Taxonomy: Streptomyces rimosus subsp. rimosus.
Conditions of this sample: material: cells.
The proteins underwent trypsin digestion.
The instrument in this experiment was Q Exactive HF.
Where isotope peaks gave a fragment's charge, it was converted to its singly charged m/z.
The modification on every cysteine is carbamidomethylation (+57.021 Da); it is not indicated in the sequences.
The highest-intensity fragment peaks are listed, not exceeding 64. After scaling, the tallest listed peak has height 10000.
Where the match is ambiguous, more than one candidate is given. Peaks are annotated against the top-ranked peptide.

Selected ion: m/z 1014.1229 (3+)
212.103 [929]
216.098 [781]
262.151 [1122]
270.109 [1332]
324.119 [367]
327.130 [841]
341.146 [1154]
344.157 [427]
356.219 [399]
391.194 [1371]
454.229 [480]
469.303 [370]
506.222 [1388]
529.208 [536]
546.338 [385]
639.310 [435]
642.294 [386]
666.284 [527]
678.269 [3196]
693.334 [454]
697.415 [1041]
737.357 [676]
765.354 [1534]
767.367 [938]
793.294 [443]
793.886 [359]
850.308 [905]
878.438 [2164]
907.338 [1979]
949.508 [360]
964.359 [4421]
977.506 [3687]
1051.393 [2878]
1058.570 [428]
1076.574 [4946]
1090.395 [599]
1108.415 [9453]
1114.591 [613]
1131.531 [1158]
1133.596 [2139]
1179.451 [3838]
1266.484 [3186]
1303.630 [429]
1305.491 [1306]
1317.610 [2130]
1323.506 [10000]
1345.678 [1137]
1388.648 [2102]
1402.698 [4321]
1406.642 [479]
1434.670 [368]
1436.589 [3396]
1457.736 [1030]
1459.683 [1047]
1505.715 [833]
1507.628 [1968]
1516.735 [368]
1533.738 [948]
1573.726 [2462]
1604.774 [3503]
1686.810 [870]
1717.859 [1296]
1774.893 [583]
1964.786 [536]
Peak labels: b2 at 216.098, y2 at 262.151, int. GPD at 270.109, b3-H2O at 327.130, y3 at 391.194, y4 at 506.222, int. PHVLV at 546.338, b6 at 666.284, y6 at 678.269, b14-NH3++ at 693.334, a7 at 737.357, b7 at 765.354, b15++ at 767.367, y7 at 793.294, b16-H2O++ at 793.886, b8 at 878.438, y9 at 907.338, a9 at 949.508, y10 at 964.359, b9 at 977.506, y11 at 1051.393, b10-H2O at 1058.570, b10 at 1076.574, y12-H2O at 1090.395, y12 at 1108.415, b11 at 1133.596, y13 at 1179.451, y14 at 1266.484, y15-H2O at 1305.491, y15 at 1323.506, b13 at 1345.678, b14 at 1402.698, y16 at 1436.589, y17 at 1507.628, b15 at 1533.738, b16 at 1604.774, b17 at 1717.859, b18 at 1774.893, y22 at 1964.786
Matches:
1) SQESPHVLVVGPDGMALGSAGSGGGDGDDESR: 99%
Modified residues: none
Monoisotopic mass: 3039.3476 Da
Share of listed intensity explained: 80%
Bonds covered: 23 of 31
Source protein: Bacterial proteasome activator (SRIMR7_20035, A0ABY3Z2E5)
Measured neutral mass: 3039.347 Da